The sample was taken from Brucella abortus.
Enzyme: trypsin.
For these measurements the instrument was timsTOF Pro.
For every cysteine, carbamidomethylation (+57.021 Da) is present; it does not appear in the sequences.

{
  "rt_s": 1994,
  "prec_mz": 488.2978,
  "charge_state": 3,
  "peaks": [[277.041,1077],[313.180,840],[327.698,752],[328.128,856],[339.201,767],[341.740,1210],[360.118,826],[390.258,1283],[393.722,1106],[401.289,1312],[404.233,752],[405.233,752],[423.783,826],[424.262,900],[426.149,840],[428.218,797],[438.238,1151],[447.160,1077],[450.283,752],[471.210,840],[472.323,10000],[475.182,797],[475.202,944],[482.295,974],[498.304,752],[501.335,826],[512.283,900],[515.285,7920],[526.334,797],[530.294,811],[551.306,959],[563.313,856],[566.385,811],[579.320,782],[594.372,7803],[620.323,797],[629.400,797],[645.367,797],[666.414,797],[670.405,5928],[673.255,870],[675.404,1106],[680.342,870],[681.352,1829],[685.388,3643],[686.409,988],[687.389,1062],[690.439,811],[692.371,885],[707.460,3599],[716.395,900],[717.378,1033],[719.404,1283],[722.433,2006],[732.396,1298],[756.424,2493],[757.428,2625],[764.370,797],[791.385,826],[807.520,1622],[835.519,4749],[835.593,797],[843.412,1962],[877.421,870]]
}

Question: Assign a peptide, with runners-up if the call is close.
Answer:
#1 IGRPLGIAGLPEAAK (confidence 99%)

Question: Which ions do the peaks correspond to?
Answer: 515.285 (y5), 594.372 (b6), 835.519 (b9), 685.388 (y7), 707.460 (b7), 756.424 (y8), 807.520 (a9), 675.404 (y14 2+), 482.295 (prec-H2O 3+), 424.262 (b4), 690.439 (b7-NH3)

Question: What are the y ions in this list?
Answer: y5, y7, y8 and y14.

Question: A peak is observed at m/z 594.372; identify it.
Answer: m/z 594.372 is due to b6, that is, the first 6 residues (IGRPLG), charge 1+.

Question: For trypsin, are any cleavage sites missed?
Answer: None present.